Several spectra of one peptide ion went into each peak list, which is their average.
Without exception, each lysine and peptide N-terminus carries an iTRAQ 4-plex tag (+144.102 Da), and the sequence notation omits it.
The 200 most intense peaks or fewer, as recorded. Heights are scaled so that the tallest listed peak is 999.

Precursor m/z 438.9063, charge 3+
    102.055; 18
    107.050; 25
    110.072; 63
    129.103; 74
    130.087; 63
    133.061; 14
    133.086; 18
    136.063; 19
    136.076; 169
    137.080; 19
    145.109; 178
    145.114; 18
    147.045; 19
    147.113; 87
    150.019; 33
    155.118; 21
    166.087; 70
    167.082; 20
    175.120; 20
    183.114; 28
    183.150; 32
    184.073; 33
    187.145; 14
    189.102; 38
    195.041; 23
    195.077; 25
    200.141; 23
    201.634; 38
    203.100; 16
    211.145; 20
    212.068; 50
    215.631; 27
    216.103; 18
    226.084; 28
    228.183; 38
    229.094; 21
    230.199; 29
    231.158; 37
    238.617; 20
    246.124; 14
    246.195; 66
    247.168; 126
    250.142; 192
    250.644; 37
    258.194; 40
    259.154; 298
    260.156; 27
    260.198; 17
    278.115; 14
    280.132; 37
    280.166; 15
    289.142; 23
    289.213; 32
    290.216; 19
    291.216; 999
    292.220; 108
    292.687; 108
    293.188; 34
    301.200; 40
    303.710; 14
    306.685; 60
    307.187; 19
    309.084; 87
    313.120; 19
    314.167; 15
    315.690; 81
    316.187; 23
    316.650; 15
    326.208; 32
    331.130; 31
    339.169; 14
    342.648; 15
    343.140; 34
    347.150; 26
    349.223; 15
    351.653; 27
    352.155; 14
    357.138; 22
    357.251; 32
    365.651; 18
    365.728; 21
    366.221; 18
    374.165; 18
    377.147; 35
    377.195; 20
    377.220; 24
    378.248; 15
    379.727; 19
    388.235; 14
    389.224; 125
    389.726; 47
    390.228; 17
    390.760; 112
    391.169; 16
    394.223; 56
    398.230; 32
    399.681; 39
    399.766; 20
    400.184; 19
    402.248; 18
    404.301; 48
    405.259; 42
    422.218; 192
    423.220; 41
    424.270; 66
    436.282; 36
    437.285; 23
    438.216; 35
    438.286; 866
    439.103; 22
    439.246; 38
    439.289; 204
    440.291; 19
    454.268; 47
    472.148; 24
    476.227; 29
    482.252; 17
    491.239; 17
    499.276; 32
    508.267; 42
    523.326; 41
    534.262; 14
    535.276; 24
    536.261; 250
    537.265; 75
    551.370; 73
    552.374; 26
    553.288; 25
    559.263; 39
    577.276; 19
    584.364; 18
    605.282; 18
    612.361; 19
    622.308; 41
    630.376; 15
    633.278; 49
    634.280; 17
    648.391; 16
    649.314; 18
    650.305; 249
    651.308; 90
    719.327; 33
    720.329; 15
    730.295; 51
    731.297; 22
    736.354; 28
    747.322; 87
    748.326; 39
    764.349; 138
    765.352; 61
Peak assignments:
* 291.22 = y1
* 551.37 = y3
* 259.15 = b1
* 422.22 = b2
* 536.26 = b3
* 650.31 = b4
* 764.35 = b5
* 648.39 = y4-NH3
* 633.28 = b4-NH3
* 747.32 = b5-NH3
* 231.16 = a1
* 394.22 = a2
* 508.27 = a3
* 622.31 = a4
* 736.35 = a5
* 229.09 = int NN
* 278.12 = int YN
* 343.14 = int NNN
* 136.08 = Y immonium
* 145.11 = tag ion
* 137.08 = Y immonium+i
* 260.16 = b1+i
* 292.22 = y1+i
* 423.22 = b2+i
* 537.27 = b3+i
* 552.37 = y3+i
* 634.28 = b4-NH3+i
* 651.31 = b4+i
* 748.33 = b5-NH3+i
* 765.35 = b5+i
Peptide: NYNNNLFK
P(correct): 0.98
Mods: only the fixed ones
Calculated monoisotopic mass: 1313.6972 Da
Residues whose order the peaks leave open: L6-F7

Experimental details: The sample is from Plasmodium falciparum. The method of fragmentation was HCD.